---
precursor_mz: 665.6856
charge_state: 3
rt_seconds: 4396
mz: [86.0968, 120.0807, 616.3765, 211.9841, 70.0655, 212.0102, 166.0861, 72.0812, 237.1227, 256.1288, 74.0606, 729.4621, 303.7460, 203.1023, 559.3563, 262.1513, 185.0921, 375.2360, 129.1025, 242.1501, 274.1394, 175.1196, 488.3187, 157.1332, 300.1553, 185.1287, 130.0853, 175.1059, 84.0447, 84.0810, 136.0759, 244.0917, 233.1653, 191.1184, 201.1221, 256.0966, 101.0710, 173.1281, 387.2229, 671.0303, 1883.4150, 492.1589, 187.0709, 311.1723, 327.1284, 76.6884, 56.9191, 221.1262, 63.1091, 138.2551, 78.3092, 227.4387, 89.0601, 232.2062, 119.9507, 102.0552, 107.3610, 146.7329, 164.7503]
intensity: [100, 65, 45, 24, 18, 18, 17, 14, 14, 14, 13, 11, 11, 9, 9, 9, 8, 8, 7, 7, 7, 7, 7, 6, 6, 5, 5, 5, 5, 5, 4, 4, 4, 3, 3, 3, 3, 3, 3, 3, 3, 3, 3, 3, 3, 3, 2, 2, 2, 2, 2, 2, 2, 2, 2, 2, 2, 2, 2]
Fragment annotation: 175.1196 y1, 262.1513 y2, 375.2360 y3, 488.3187 y4, 559.3563 y5, 616.3765 y6, 729.4621 y7, 203.1023 b2, 274.1394 b3, 387.2229 b4, 185.0921 b2-18, 256.1288 b3-18, 74.0606 a1, 175.1059 a2, 157.1332 AI-28 internal, 173.1281 LS-28 internal, 185.1287 AI internal, 201.1221 LS internal, 242.1501 IGA internal, 244.0917 AGD internal, 300.1553 AID internal, 86.0968 immonium L/I, 120.0807 immonium F
Suggested sequence: TTAIDTTAAGDTFIGALLSR - 99%
Theoretical neutral mass: 1994.0320 Da; Precursor mass error: +1.5 ppm; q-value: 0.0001; Protein: Ribokinase (rbsK, A0A3F3H2J9); Residues: 246-265; Protein's organism: Fructobacillus tropaeoli; Precursor neutral mass: 1994.035 Da; Residues the ladder does not order: D5-F13

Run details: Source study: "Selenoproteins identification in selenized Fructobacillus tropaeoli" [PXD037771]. Taxon: Fructobacillus tropaeoli. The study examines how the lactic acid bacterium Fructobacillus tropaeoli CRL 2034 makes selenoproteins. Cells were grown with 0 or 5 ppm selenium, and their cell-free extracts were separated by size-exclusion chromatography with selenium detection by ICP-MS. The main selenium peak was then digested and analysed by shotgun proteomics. Conditions of this sample: strain: CRL 2034; material: cell-free extract; medium: MRSf; time: 24 h growth; extract: size-exclusion chromatography selenium peak fraction, trypsin digest. The digest was prepared with trypsin. Fragmentation: HCD; instrument: Q Exactive HF.